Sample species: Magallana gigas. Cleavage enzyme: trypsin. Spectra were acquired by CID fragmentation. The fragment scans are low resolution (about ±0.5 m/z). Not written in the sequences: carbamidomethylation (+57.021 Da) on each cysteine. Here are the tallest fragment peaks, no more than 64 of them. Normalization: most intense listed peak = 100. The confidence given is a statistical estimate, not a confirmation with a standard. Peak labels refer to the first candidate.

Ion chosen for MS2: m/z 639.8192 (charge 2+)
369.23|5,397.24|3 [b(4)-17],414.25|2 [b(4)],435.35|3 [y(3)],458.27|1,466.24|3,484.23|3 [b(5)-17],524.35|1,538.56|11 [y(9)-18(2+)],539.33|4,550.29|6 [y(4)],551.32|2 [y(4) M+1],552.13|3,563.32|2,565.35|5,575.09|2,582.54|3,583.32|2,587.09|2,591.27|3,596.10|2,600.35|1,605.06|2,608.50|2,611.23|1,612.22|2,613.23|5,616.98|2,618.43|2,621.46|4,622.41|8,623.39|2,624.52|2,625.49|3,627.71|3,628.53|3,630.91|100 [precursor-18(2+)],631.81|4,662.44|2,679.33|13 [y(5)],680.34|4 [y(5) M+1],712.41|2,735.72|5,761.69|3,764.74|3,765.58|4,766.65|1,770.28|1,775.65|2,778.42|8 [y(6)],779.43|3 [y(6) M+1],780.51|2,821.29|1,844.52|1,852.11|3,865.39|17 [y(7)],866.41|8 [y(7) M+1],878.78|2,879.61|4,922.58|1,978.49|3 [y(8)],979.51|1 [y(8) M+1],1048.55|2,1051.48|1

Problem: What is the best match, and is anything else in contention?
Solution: QGDISVEDFLR (0.99)